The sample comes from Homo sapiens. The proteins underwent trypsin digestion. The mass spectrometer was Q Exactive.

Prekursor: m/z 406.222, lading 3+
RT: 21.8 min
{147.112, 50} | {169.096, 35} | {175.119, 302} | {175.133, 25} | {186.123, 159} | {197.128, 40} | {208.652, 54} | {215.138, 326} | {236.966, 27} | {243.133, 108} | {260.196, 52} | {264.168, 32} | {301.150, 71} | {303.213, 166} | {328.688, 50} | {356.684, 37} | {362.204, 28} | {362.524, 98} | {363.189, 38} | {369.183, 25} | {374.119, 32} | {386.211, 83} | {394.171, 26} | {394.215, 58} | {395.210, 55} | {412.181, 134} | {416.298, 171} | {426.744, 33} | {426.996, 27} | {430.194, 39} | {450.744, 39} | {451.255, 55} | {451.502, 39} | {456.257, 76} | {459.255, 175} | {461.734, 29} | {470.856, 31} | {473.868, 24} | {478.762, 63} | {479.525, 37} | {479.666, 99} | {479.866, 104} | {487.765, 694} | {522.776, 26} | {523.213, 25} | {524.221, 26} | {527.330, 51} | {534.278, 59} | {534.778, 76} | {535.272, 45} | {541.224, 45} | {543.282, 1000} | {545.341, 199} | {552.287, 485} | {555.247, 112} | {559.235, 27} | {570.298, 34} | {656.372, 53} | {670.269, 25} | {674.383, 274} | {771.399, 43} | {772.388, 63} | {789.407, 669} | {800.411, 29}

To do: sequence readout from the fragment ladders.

The precursor has m/z 406.222 and charge 3+, which gives a neutral mass of 1215.644 Da.

The y-ion series, read from the C-terminus, with a start of 19.018 (water plus a proton):
y1 175.119: +156.101 = R
y2 303.213: +128.094 = K
y3 416.298: +113.085 = L/I
y4 545.341: +129.043 = E
y5 674.383: +129.042 = E
y6 789.407: +115.024 = D
Taking the last y ion from MH+ leaves 427.24 = an open gap

The b-ion series, read from the N-terminus, with a start of 1.007 (one proton):
b2 243.133: +242.126 = a gap that could be E + L/I, or K + N
b(n) 543.282: +300.149 = an open gap

Between the cleavages of b 243.133 and y 789.407, by the precursor mass: 185.12 = a gap that could be G + K

These singly charged ions give only part of the sequence: <242.126><185.12>DEELKR. L is written for L/I.

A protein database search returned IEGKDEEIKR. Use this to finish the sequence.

IE weighs 242.127, for the gap of 242.126.
GK weighs 185.116, for the gap of 185.12.
The peptide's calculated mass is 1215.646 Da.

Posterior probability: 99%
Peak identities: 175.119 y(1), 186.123 GK internal, 208.652 y(3)^2+, 215.138 a(2), 243.133 b(2), 264.168 y(4)-18^2+, 301.150 GKD internal, 303.213 y(2), 328.688 y(5)-18^2+, 374.119 DEE internal, 395.210 y(6)^2+, 416.298 y(3), 430.194 EGKD internal, 450.744 y(7)-17^2+, 459.255 y(7)^2+, 478.762 y(8)-18^2+, 487.765 y(8)^2+, 527.330 y(4)-18, 543.282 b(5), 545.341 y(4), 552.287 y(9)^2+, 656.372 y(5)-18, 674.383 y(5), 771.399 y(6)-18, 772.388 y(6)-17, 789.407 y(6)